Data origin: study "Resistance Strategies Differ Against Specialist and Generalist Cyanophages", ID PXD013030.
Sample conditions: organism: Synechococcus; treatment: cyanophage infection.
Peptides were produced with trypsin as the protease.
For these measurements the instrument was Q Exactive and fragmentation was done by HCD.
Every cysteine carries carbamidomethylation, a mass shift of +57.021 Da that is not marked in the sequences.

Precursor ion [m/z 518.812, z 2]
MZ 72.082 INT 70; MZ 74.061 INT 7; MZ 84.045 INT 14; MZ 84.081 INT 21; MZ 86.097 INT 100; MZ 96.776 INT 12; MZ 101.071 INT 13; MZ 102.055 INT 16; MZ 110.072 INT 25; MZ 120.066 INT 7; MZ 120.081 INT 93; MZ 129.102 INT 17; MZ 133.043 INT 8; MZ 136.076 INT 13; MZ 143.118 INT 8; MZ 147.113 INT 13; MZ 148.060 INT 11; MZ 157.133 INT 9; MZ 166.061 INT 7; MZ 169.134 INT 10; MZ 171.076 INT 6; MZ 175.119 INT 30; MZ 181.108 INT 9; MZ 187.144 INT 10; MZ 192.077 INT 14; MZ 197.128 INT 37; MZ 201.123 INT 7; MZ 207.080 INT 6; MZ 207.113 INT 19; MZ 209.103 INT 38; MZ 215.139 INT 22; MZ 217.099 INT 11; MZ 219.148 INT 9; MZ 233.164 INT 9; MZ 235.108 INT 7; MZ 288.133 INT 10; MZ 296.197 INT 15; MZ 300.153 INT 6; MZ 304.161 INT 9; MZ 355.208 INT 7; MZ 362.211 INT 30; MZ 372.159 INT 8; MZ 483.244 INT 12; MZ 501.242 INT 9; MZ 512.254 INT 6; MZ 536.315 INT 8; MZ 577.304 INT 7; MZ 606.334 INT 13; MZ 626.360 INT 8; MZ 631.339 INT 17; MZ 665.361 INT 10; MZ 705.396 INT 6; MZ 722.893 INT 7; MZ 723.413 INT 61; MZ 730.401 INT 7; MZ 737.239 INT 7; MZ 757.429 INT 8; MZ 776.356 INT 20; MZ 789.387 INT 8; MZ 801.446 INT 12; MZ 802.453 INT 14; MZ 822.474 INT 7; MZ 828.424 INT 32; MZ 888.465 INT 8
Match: LTVPSLAHAK
Match confidence: secure, 98%
Elemental formula: C47H81N13O13
Theoretical neutral mass: 1035.6077 Da
Intensity explained: 44%
Backbone bonds with an ion: 5 of 9
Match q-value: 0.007
Order taken from the database: L1-T2, S5-A7, H8-A9
Peak labels: immonium V at 72.082; immonium T at 74.061; immonium K-NH3 at 84.081; immonium L/I at 86.097; immonium H at 110.072; y1-H2O at 129.102; y1 at 147.113; a2 at 187.144; b2-H2O at 197.128; y2-NH3 at 201.123; b2 at 215.139; b3-H2O at 296.197; y3 at 355.208; y7^2+ at 362.211; PSLAHA internal at 577.304; y6 at 626.360; y7-H2O at 705.396; y7 at 723.413; b8-H2O at 801.446; y8 at 822.474